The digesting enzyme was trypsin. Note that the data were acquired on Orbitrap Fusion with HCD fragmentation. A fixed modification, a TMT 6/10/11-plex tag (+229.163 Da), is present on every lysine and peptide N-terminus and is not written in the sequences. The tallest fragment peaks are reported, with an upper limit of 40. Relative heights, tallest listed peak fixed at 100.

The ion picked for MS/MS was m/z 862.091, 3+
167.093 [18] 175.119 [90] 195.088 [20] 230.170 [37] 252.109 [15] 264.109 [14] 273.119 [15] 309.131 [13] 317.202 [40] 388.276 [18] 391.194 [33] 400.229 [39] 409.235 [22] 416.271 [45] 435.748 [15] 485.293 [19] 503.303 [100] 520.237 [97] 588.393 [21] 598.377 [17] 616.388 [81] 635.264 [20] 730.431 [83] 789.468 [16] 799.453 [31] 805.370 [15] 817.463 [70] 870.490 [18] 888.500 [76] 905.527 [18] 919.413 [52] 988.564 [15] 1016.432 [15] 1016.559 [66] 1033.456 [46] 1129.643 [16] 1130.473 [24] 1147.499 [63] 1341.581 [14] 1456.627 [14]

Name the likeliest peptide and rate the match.
SVSINSAQLNGHNNGGGLDETDR [almost certain]

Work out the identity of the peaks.
503.303 -> b3 | 520.237 -> y4 | 175.119 -> y1 | 730.431 -> b5 | 616.388 -> b4 | 888.500 -> b7 | 817.463 -> b6 | 1016.559 -> b8 | 1147.499 -> y11 | 919.413 -> y9 | 1033.456 -> y10 | 416.271 -> b2 | 317.202 -> b1 | 230.170 -> intact tag | 391.194 -> y3 | 799.453 -> b6-H2O | 1130.473 -> y11-NH3 | 588.393 -> a4 | 635.264 -> y5 | 195.088 -> internal GH | 485.293 -> b3-H2O | 167.093 -> internal GH-CO | 870.490 -> b7-H2O | 388.276 -> a2 | 598.377 -> b4-H2O | 1129.643 -> b9 | 789.468 -> a6 | 273.119 -> y2-NH3 | 988.564 -> a8 | 805.370 -> y7 | 252.109 -> y4-NH3++ | 1016.432 -> y10-NH3 | 1341.581 -> y13 | 309.131 -> y5-H2O++

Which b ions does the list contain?
b1, b2, b3, b4, b5, b6, b7, b8 and b9.